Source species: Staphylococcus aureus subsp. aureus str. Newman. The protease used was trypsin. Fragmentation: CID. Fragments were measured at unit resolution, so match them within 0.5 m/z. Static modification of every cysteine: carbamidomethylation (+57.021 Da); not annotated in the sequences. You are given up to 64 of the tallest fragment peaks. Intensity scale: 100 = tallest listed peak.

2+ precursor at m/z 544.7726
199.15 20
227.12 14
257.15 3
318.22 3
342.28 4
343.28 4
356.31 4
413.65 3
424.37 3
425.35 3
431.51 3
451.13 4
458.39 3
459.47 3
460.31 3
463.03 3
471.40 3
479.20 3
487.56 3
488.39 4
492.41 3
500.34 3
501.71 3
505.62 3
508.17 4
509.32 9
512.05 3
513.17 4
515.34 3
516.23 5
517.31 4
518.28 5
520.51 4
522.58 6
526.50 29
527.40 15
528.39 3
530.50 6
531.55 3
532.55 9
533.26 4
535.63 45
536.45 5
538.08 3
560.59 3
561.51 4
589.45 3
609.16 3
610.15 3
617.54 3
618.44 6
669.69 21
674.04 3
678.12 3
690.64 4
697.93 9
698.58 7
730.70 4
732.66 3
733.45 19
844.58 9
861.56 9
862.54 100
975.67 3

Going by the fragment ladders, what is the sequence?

For precursor m/z 544.7726 and charge 2+: neutral mass 1087.531 Da.

y series, C-terminal residue first, counted from water plus a proton (19.018):
y 460.31: +441.29 = residues left unassigned
y 561.51: +101.20 = T
y 618.44: +56.93 = G
y 733.45: +115.01 = D
y 862.54: +129.09 = E
y 975.67: +113.13 = L/I
What remains between the final y ion and the whole peptide (MH+)? 112.87 = L/I

b ladder as read from the N-terminus, with a proton (1.007) as the base:
b2 227.12: +226.11 = a gap that could be E + P, or L/I + L/I
b3 356.31: +129.19 = E
b4 471.40: +115.09 = D

The steps fix LLEDGT[441.29], where a mass stands for residues that they leave open. L = Leu or Ile.

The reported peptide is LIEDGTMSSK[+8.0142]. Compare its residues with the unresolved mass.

441.29 Da is MSSK[+8.0142], whose residues add up to 441.214.
Total: 1087.531 Da calculated, 1087.531 Da from the precursor.

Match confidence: secure, 99%
Peaks accounted for:
a2+: 199.15
b2+: 227.12
b3+: 356.31
y4+: 460.31
b4+: 471.40
p-H2O++: 535.63
y5+: 561.51
y6+: 618.44
y7+: 733.45
y8-H2O+: 844.58
y8+: 862.54
y9+: 975.67